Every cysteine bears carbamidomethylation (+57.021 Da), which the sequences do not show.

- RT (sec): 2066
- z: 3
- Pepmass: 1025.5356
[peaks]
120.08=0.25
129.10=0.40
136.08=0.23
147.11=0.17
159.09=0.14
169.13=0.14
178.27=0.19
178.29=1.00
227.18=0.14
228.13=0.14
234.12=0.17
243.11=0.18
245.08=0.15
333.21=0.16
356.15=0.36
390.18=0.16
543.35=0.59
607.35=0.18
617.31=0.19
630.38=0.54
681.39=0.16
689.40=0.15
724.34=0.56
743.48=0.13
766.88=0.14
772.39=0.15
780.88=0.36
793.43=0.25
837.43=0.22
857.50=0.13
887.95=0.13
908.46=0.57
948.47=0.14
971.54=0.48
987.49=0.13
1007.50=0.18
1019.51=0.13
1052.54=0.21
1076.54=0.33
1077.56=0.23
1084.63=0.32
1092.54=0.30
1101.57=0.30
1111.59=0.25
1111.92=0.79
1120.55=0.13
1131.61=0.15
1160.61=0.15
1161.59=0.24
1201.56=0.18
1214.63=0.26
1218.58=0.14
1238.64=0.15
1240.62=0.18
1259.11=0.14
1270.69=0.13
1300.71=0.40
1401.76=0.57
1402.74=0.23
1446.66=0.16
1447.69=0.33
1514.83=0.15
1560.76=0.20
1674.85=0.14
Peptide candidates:
- KHLEVWDPSPEEIITSEINNLSPLSVK [0.99]
Modifications: none
Monoisotopic mass: 3073.5972 Da
Intensity explained: 51%
Fragment annotation: 129.10: y1-H2O, 147.11: y1, 159.09: W immonium, 227.18: int. II, 228.13: int. IN, 333.21: y3, 356.15: int. PEE, 543.35: y5, 607.35: b5, 630.38: y6, 724.34: b12++, 743.48: y7, 780.88: b13++, 793.43: b6, 837.43: b14++, 857.50: y8, 887.95: b15++, 908.46: b7, 971.54: y9, 987.49: b8-H2O, 1052.54: b18++, 1084.63: y10, 1092.54: b9, 1300.71: y12, 1401.76: y13, 1447.69: b12, 1514.83: y14, 1560.76: b13

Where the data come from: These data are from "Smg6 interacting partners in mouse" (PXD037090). organism=Mus musculus. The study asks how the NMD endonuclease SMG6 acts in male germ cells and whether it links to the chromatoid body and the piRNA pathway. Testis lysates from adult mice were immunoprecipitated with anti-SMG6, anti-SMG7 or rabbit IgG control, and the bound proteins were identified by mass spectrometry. Sample details: material: chromatoid body from testis; genotype: Smg6 germ-cell conditional knockout (Ngn3-Cre); extract: DDX4 immunoprecipitation (chromatoid body isolation). The digesting enzyme was trypsin. Precursors were fragmented using HCD; instrument: LTQ Orbitrap Elite.